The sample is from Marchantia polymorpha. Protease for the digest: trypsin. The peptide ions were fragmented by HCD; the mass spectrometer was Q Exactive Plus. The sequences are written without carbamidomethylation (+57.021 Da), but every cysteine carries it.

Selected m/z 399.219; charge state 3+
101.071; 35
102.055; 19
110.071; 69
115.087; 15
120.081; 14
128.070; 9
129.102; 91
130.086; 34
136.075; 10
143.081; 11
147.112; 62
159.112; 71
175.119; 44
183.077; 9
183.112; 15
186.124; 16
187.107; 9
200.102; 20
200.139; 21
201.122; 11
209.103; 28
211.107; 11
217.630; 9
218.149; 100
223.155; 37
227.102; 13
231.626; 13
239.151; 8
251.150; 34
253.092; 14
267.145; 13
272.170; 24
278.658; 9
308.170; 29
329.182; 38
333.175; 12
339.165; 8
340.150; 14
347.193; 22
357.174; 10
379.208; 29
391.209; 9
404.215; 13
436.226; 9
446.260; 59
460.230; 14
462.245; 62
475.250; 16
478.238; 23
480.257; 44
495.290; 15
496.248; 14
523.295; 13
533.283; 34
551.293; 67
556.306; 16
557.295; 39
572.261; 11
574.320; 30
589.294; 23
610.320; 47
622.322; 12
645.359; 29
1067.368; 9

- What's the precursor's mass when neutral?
  M = (m/z − 1.00728) × 3 = 1194.635 Da.

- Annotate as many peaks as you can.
  m/z 147.112: y1
m/z 218.149: y2
m/z 347.193: y3
m/z 446.260: y4
m/z 574.320: y5
m/z 645.359: y6
m/z 251.150: b2
m/z 308.170: b3
m/z 379.208: b4
m/z 480.257: b5
m/z 551.293: b6
m/z 622.322: b7
m/z 129.102: y1-H2O
m/z 130.086: y1-NH3
m/z 200.139: y2-H2O
m/z 201.122: y2-NH3
m/z 329.182: y3-H2O
m/z 556.306: y5-H2O
m/z 557.295: y5-NH3
m/z 278.658: y5-H2O^2+
m/z 436.226: y9-NH3^2+
m/z 462.245: b5-H2O
m/z 231.626: b5-H2O^2+
m/z 533.283: b6-H2O
m/z 267.145: b6-H2O^2+
m/z 223.155: a2
m/z 523.295: a6
m/z 115.087: internal-AA-CO
m/z 143.081: internal-AA
m/z 200.102: internal-AQ
m/z 339.165: internal-QVE-H2O
m/z 357.174: internal-QVE
m/z 101.071: Q immonium
m/z 102.055: E immonium
m/z 110.071: H immonium

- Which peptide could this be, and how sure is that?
  HIGATAAQVEAK
Estimated confidence: 99%
Other contenders: none found

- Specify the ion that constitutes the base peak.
  The identity of the m/z 218.149 peak is y2: the last 2 residues (AK), charge 1+.